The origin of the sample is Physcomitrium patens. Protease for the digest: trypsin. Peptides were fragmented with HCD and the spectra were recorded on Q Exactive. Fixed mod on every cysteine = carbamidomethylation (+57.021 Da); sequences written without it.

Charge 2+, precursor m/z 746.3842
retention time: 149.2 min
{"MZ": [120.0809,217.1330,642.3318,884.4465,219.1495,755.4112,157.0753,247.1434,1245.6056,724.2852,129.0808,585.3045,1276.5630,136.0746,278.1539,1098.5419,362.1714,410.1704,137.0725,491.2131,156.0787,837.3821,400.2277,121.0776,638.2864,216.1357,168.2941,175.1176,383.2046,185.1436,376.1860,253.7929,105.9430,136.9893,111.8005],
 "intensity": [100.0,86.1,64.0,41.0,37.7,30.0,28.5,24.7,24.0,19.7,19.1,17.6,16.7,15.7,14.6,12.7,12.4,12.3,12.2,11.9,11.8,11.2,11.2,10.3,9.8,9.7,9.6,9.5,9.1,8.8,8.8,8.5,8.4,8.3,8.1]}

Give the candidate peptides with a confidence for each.
VFFDVEIGGQPAGR 0.99

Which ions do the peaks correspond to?
120.0809: imm. F, 642.3318: y7, 884.4465: y9, 219.1495: a2, 755.4112: y8, 247.1434: b2, 1245.6056: y12, 585.3045: y6, 1098.5419: y11, 362.1714: internal-FDV, 410.1704: internal-FFD, 491.2131: internal-FDVE, 400.2277: y4, 175.1176: y1, 383.2046: y4-NH3